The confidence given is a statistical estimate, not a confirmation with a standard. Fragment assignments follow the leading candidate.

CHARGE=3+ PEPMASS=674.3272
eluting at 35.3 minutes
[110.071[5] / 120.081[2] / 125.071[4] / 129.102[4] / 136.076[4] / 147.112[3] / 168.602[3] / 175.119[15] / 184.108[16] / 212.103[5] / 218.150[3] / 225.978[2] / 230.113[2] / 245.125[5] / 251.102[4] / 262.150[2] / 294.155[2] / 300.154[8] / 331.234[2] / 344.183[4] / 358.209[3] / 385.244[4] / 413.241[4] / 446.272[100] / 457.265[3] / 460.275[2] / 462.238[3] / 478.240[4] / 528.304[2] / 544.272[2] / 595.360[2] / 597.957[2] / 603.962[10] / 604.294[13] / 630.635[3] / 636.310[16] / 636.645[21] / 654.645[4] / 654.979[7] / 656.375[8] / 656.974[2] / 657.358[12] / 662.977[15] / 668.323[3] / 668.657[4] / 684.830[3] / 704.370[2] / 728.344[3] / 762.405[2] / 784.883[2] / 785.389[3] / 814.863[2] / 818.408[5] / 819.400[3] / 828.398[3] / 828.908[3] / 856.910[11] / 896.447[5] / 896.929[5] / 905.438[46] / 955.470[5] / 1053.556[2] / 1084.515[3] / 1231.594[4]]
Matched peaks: 110.071 H immonium; 120.081 F immonium; 175.119 y1; 184.108 a2; 212.103 b2; 344.183 y5-NH3++; 462.238 y3; 478.240 y7++; 603.962 y15+++; 604.294 y15+++ 13C; 636.310 y16+++; 636.645 y16+++ 13C; 668.323 prec-H2O+++; 668.657 prec-NH3+++; 684.830 y10++; 704.370 y5; 728.344 y11++; 784.883 y12++; 785.389 y12++ 13C; 818.408 y6; 819.400 y13-H2O++; 828.398 y13++; 856.910 y14++; 896.929 y15-NH3++; 905.438 y15++; 955.470 y7; 1084.515 y8; 1231.594 y9
Candidates: {"NPPGSLSHFEHNLETWR": 0.99}
Matched intensity: 48%
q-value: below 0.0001
Source protein: Guanine nucleotide-binding protein-like 1 (SMAX5B_011680, A0A2U9AXL6)
Position in protein: 157-173
Species: Scophthalmus maximus
Residues the ladder does not order: L13-E14, T15-W16

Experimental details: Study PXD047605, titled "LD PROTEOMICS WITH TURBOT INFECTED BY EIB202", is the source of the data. The sample comes from Scophthalmus maximus. Sample conditions: material: liver lipid droplets; time: 48 hours post-injection; treatment: PBS injection (control). The peptides come from proteins digested with trypsin. Instrument: Q Exactive HF, HCD.